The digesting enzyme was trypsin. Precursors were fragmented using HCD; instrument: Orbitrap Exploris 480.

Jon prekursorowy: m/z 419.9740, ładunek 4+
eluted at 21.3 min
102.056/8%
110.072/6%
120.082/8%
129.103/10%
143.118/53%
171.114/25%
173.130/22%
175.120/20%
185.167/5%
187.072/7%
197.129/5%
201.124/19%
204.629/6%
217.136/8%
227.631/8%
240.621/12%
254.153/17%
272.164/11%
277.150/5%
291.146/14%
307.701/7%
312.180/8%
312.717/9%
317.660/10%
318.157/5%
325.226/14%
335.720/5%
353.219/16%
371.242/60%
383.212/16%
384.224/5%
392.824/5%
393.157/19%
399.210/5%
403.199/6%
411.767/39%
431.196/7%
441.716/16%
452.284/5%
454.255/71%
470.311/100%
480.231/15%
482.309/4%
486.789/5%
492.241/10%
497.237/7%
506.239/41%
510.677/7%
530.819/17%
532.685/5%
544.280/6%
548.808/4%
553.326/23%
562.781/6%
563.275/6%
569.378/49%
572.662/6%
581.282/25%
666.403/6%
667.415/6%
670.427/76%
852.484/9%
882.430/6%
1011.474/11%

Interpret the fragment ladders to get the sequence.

Given a precursor m/z of 419.9740 and a charge of 4+, the neutral mass equals 1675.867 Da.

Series: y; read from: C-terminus; start: water plus a proton (19.018):
y1 175.120: +156.102 = R
y2 312.180: +137.060 = H
y3 383.212: +71.032 = A
y4 454.255: +71.043 = A
y5 553.326: +99.071 = V
y6 666.403: +113.077 = L/I
y(n) 852.484: +186.081 = perhaps W, or A + D, or E + G, or S + V (order unknown)
Subtract the last y ion from the whole peptide (MH+): 824.39 = residues left unassigned

b ladder as read from the N-terminus, with a proton (1.007) as the base:
b(n) 480.231: +479.224 = residues left unassigned
b(n) 581.282: +101.051 = T
b(n) 882.430: +301.148 = residues left unassigned
b(n) 1011.474: +129.044 = E

From b 581.282, y 852.484 and the neutral mass: 244.12 = perhaps F + P, or L/I + M (order unknown)
From b 882.430, y 852.484 and the neutral mass: 57.03 = G

What the steps support is {479.224}T{244.12}GELVAAHR; they leave the rest open. Read L as L or I.

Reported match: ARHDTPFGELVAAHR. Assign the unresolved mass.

479.224 Da is ARHD, whose residues add up to 479.224.
244.12 Da is PF, whose residues add up to 244.121.
Its calculated mass is 1675.854 Da, and the precursor gives 1675.867.

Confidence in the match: 99%
Annotated peaks: 102.06 = E immonium | 110.07 = H immonium | 120.08 = F immonium | 175.12 = y1 | 227.63 = y4++ | 240.62 = b4++ | 291.15 = b5++ | 312.18 = y2 | 383.21 = y3 | 403.20 = int TPFG | 431.20 = int PFGE | 441.72 = b8++ | 454.26 = y4 | 480.23 = b4 | 497.24 = b9-H2O++ | 506.24 = b9++ | 544.28 = int PFGEL | 548.81 = y10++ | 553.33 = y5 | 562.78 = b10++ | 563.28 = b5-H2O | 581.28 = b5 | 666.40 = y6 | 852.48 = y8 | 882.43 = b8 | 1011.47 = b9
Likely interfering peptide: GLTVVPVR (2+, m/z 420.77): 171.11 = b2 | 272.16 = b3 | 371.24 = y3 | 470.31 = y4 | 569.38 = y5 | 670.43 = y6